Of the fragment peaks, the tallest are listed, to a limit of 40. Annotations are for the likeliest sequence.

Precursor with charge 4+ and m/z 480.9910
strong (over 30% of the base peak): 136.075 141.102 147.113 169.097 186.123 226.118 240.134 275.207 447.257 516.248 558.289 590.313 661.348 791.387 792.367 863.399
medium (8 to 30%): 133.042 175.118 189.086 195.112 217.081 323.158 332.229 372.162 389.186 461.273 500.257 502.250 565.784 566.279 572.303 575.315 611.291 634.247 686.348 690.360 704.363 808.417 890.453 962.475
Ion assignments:
y1 +K	147.11
y2 +K	275.21
y4 +GD	447.26
y5 +Q	575.32
y6 +E	704.36
y7 +S	791.39
y8 +V	890.45
b3 +[Carbamyl]-GRD	372.16
b4 +K	500.26
b6 +YE	792.37
b9++ +PAA	516.25
b10++ +V	565.78
y5-NH3	558.29
y6-H2O	686.35
b5-H2O++	323.16
int(PA-CO)	141.10
int(PA)	169.10
int(SE-CO)	189.09
int(SE)	217.08
int(PAA)	240.13
imm(Y)	136.08
Suggested sequence: [Carbamyl]-GRDKYEPAAVSEQGDKK (0.99)
Monoisotopic mass: 1919.9337 Da | Mass error: +0.6 ppm | Bond coverage: 10 of 16 | Source protein: Sodium/potassium-transporting ATPase subunit alpha-1 (ATP1A1, P05023) | Position in protein: 6-22 | Measured neutral mass: 1919.935 Da | Residues whose order the peaks leave open: G1-D3, Y5-E6, P7-A9, G14-D15

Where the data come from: Source organism: Homo sapiens. The sample: material: lung tissue; clinical group: lung squamous cell carcinoma tumor; method: label-free LC-MS/MS, Q Exactive, basic reversed-phase fractionation; fraction: bRPLC fraction 10. Fragmented by HCD.